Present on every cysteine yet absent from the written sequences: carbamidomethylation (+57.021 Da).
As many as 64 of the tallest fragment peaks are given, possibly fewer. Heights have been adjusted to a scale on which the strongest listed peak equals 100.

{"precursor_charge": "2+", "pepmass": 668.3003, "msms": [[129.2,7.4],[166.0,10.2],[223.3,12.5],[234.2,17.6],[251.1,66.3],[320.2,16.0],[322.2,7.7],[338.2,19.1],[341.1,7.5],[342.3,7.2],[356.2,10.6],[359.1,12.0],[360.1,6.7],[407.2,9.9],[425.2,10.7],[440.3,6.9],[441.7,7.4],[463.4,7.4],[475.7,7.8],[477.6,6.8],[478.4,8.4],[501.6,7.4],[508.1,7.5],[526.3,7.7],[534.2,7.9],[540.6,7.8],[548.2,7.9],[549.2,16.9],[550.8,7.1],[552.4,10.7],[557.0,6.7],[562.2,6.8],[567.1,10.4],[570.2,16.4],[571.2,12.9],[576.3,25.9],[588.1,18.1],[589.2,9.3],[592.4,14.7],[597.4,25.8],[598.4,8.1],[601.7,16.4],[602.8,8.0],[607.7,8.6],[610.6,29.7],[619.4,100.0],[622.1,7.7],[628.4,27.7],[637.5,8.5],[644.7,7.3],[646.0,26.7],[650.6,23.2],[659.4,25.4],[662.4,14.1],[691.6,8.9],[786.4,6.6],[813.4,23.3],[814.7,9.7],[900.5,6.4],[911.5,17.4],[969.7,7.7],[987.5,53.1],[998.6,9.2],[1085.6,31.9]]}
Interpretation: LHSSPAS[+79.9663]PSSASK [0.85] / LHSSPASPSSAS[+79.9663]K [0.10]
The site of the modification is ambiguous.
Mods: phosphorylation on S7; Elemental formula: C52H87N16O23P; Monoisotopic mass: 1334.5868 Da; Precursor error: -0.5 ppm; Matched intensity: 48%; Cleavages seen: 5 of 12; Neutral mass: 1334.586 Da
Labelled peaks, taking the likeliest candidate: 129.2 = y1-H2O+; 223.3 = a2+; 234.2 = y2+; 251.1 = b2+; 320.2 = b3-H2O+; 338.2 = b3+; 407.2 = b4-H2O+ or y9-H3PO4++; 425.2 = b4+; 576.3 = y6+; 619.4 = precursor-H3PO4++; 659.4 = precursor-H2O++; 662.4 = b7-H3PO4+; 813.4 = y9-H3PO4+; 900.5 = y10-H3PO4+; 911.5 = y9+; 987.5 = y11-H3PO4+; 998.6 = y10+; 1085.6 = y11+

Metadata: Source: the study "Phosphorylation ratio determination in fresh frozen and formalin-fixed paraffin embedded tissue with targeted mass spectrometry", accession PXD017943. The sample was sourced from Homo sapiens. The sample: material: fresh frozen brain tissue; clinical group: glioblastoma multiforme. Which instrument? Orbitrap Fusion Lumos. MS2 resolution: low (0.5 m/z tolerance).